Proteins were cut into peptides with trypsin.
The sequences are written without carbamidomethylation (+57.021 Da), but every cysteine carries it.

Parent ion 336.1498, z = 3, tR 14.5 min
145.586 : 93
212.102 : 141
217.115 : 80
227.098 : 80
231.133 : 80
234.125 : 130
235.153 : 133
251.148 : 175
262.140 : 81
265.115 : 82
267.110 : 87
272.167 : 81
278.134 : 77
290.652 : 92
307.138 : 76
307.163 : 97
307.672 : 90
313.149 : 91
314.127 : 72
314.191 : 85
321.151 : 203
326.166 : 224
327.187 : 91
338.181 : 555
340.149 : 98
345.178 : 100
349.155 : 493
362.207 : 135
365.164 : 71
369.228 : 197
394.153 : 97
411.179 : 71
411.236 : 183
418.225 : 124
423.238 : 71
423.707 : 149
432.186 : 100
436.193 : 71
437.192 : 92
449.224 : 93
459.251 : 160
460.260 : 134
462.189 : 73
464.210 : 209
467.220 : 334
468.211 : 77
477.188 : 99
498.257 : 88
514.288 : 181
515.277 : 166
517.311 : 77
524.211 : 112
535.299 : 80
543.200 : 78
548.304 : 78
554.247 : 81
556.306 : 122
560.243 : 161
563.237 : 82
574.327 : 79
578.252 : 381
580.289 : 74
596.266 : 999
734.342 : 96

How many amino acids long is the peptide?
A total of 7 residues.

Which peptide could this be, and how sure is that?
CLHEEYR
Probability: 95%
Close rivals: none

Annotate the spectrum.
321.151 y2-NH3, 338.181 y2, 411.179 b3, 423.707 y6 2+, 467.220 y3, 578.252 y4-H2O, 596.266 y4

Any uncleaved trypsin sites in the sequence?
No, none.

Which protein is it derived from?
Very-long-chain 3-oxoacyl-CoA reductase (HSD17B12, Q53GQ0), residues 215 to 221.

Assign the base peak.
m/z 596.266 is due to y4, that is, the last 4 residues (EEYR), charge 1+.